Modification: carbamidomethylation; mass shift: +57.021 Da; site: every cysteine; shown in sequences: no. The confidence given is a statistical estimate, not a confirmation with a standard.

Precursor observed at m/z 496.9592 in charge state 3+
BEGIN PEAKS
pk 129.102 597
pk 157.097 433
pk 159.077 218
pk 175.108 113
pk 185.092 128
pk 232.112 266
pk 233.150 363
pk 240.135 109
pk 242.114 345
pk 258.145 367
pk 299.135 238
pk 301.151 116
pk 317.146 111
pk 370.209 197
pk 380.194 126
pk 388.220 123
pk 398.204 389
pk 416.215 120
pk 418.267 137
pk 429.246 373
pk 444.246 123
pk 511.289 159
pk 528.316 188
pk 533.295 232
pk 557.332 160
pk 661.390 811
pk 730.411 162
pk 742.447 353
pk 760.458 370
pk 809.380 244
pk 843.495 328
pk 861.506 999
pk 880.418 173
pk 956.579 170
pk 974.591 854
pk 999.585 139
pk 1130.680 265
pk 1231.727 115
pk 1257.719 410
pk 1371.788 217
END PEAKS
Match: VGTTGVITVKDGKTL (confident)
Mods: none
Elemental formula: C65H117N17O22
Theoretical neutral mass: 1487.8559 Da
Error: -0.1 ppm
Intensity explained: 75%
Bond coverage: 11 of 14
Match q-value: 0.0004
Protein's organism: Caenorhabditis elegans
Peak annotations:
BEGIN PEAKS
pk 129.102 597 <a2>
pk 157.097 433 <b2>
pk 159.077 218 <int GT>
pk 175.108 113 <none>
pk 185.092 128 <none>
pk 232.112 266 <none>
pk 233.150 363 <y2>
pk 240.135 109 <b3-H2O>
pk 242.114 345 <none>
pk 258.145 367 <b3>
pk 299.135 238 <none>
pk 301.151 116 <int KDG>
pk 317.146 111 <int GTTG>
pk 370.209 197 <none>
pk 380.194 126 <none>
pk 388.220 123 <a5>
pk 398.204 389 <b5-H2O>
pk 416.215 120 <b5>
pk 418.267 137 <y4>
pk 429.246 373 <int KDGK>
pk 444.246 123 <int TVKD>
pk 511.289 159 <none>
pk 528.316 188 <none>
pk 533.295 232 <y5>
pk 557.332 160 <y11-NH3++>
pk 661.390 811 <y6>
pk 730.411 162 <none>
pk 742.447 353 <y7-H2O>
pk 760.458 370 <y7>
pk 809.380 244 <none>
pk 843.495 328 <y8-H2O>
pk 861.506 999 <y8>
pk 880.418 173 <none>
pk 956.579 170 <b10>
pk 974.591 854 <y9>
pk 999.585 139 <none>
pk 1130.680 265 <y11>
pk 1231.727 115 <y12>
pk 1257.719 410 <none>
pk 1371.788 217 <y14-H2O>
END PEAKS

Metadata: Sample origin: Caenorhabditis elegans. The sample: strain: syp-4::ha(ie29); gfp::cosa-1(meIs8); genotype: HA-tagged SYP-4, GFP-tagged COSA-1; material: meiotic nuclei from germline; time: young adult (48 hours after L1); medium: peptone-enriched nematode growth medium with E. coli OP50; treatment: bait: anti-HA antibody (SYP-4::HA); extract: anti-HA immunoprecipitation, in-gel digestion. Proteins were digested with chymotrypsin.